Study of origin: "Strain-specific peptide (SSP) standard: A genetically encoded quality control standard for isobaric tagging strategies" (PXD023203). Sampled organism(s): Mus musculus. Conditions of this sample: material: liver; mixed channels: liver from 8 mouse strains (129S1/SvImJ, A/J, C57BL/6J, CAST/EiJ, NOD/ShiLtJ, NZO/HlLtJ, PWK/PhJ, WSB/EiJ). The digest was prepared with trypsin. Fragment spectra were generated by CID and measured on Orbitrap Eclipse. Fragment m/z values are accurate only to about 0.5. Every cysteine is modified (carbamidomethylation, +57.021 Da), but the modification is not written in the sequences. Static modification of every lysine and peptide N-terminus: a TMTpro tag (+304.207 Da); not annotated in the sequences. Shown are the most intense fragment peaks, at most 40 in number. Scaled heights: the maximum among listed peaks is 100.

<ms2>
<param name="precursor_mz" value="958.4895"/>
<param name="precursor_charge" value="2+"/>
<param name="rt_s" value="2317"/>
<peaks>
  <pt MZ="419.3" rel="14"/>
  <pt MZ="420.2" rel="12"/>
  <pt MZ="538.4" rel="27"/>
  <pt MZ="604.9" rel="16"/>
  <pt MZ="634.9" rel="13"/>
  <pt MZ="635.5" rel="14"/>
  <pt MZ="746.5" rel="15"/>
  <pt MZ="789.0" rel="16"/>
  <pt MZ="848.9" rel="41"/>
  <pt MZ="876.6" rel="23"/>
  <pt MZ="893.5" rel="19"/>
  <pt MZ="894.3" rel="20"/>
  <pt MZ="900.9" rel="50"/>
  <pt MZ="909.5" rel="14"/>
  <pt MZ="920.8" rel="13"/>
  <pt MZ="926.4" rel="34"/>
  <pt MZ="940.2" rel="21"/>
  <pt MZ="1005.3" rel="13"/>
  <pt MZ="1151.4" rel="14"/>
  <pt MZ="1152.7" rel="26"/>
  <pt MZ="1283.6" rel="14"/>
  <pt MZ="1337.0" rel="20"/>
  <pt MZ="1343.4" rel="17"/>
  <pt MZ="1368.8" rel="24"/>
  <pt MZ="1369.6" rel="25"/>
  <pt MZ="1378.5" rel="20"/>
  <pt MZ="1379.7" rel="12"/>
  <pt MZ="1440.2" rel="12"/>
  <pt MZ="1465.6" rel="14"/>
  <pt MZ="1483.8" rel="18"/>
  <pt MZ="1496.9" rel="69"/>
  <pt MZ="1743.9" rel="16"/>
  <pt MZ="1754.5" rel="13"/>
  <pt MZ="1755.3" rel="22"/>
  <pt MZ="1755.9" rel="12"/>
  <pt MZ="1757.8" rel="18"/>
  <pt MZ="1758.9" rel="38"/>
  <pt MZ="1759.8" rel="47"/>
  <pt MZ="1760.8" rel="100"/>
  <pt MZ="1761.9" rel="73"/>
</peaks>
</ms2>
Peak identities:
538.4  y2
635.5  b4
746.5  b5-H2O
876.6  y5-H2O
893.5  b6
1151.4  b8
1152.7  y7
1368.8  y9
1369.6  y9 isotope
1496.9  y11
Best candidate: DGASEEET[Formyl]NLSK
Confidence: 0.90
Modified residues: formylation on T8; Chemical formula: C67[13C]14H132N16[15N]4O32; Calculated monoisotopic mass: 1914.9668 Da; Precursor error: -1.2 ppm; Matched intensity: 26%; Backbone bonds with an ion: 7 of 11; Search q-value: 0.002; Organism: Mus musculus; Observed mass: 1914.964 Da; Residues whose order the peaks leave open: G2-A3, E7-T8, N9-L10, S11-K12